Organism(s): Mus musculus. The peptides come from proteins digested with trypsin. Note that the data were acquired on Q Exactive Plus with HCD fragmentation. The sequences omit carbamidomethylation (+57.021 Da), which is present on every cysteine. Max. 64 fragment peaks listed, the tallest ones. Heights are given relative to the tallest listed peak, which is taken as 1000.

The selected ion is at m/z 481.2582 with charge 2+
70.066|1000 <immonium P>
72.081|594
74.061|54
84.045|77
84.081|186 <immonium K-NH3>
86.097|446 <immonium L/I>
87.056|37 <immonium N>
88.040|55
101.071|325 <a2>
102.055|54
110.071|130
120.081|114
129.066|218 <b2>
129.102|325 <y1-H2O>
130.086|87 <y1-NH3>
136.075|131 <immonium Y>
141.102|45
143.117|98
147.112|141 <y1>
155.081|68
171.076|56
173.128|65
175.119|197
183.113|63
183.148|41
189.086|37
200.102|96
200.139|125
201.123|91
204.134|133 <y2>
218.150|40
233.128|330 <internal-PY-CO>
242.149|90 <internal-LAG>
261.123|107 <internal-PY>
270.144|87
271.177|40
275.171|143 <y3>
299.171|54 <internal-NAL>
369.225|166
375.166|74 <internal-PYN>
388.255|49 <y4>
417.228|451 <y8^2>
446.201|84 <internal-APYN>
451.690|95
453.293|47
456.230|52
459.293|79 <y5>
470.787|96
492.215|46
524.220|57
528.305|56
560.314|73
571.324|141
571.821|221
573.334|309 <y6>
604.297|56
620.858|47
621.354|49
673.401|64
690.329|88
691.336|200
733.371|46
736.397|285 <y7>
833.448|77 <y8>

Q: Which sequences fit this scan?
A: GAPYNALAGK
Probability: 99%
Could also be: n/a

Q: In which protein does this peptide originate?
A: Neudesin (Nenf, Q9CQ45), residues 84 to 93.

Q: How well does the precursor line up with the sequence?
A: Against the calculated m/z of 481.2587, the error is -1.1 ppm.

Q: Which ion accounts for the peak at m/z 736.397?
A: The peak at m/z 736.397 comes from y7, that is, the last 7 residues (YNALAGK), charge 1+.

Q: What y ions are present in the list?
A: y1, y2, y3, y4, y5, y6, y7 and y8.